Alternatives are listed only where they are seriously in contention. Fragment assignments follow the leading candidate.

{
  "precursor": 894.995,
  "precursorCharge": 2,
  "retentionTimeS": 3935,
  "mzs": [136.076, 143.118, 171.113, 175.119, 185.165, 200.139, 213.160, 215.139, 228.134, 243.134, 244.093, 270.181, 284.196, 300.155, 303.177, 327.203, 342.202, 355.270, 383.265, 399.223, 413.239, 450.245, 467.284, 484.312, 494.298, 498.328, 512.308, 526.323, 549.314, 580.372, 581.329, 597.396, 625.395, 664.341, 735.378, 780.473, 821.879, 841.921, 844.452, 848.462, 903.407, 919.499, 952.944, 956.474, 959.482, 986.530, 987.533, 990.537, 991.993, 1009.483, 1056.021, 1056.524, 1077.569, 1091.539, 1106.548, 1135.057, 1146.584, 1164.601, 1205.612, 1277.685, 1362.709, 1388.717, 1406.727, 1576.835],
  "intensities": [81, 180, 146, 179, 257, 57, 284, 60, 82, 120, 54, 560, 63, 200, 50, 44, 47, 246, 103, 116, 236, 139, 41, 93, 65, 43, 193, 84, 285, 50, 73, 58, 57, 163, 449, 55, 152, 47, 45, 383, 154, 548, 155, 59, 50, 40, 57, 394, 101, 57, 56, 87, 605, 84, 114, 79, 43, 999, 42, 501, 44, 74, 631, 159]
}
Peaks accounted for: 143.118 (LG-CO internal) | 171.113 (LG internal) | 175.119 (y1+) | 185.165 (a2+) | 213.160 (b2+) | 215.139 (IE-CO internal) | 243.134 (IE internal) | 270.181 (b3+) | 284.196 (LGI internal) | 300.155 (GIE internal) | 303.177 (y2+) | 327.203 (AAIA internal) | 355.270 (a4+) | 383.265 (b4+) | 399.223 (IADV internal) | 413.239 (LGIE internal) | 450.245 (y3+) | 484.312 (a5+) | 494.298 (b5-H2O+) | 512.308 (b5+) | 549.314 (y4+) | 597.396 (a6+) | 625.395 (b6+) | 664.341 (y5+) | 735.378 (y6+) | 848.462 (y7+) | 919.499 (y8+) | 990.537 (y9+) | 1077.569 (y10+) | 1146.584 (y11-H2O+) | 1164.601 (y11+) | 1277.685 (y12+) | 1388.717 (y13-H2O+) | 1406.727 (y13+) | 1576.835 (y15+)
Candidate peptides: {"VLGIELSSAAIADVFQR": "99%"}
Modifications: none | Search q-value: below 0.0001 | Protein match: Phenylalanine--tRNA ligase beta subunit (pheT, Q0KBY8) | Protein's organism: Cupriavidus necator | Observed mass: 1787.975 Da

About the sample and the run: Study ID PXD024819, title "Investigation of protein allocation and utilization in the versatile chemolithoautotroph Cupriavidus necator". Species sampled: Cupriavidus necator H16. Conditions of this sample: strain: H16 (DSM 428); genome: GCA_000009285.2; material: whole cells; setting: chemostat steady state; medium: minimal medium, ammonium limitation (fructose carbon source); dilution rate: 0.20 per hour. The digesting enzyme was trypsin. Fragmentation by HCD; spectra measured on Q Exactive HF.